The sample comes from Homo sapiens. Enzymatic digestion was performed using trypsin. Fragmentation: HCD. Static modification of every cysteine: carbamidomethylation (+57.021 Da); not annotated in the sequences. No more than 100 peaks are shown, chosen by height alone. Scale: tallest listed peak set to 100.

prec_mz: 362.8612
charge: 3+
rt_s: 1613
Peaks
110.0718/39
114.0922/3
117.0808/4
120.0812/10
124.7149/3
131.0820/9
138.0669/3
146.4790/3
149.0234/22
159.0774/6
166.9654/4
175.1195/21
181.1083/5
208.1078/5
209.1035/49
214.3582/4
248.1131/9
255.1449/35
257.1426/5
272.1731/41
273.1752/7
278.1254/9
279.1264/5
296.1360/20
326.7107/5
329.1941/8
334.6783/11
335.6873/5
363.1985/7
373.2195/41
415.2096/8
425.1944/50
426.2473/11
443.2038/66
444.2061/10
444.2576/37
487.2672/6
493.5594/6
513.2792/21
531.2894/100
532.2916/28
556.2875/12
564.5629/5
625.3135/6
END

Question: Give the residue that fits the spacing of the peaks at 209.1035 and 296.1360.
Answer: Observed difference: 87.0325. Matching residue: serine (S). Residue mass: 87.0320.

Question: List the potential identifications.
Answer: HASFLSATPR - 0.99

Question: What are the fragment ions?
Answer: 175.12 y1, 272.17 y2, 373.22 y3, 444.26 y4, 531.29 y5, 209.10 b2, 296.14 b3, 443.20 b4, 556.29 b5, 255.14 y2-NH3, 426.25 y4-H2O, 513.28 y5-H2O, 257.14 y5-H2O++, 278.13 b3-H2O, 425.19 b4-H2O, 625.31 b6-H2O, 181.11 a2, 415.21 a4, 131.08 int. AS-CO, 159.08 int. AS, 110.07 Imm-H, 120.08 Imm-F, 273.18 y2 13C, 444.21 b4 13C, 532.29 y5 13C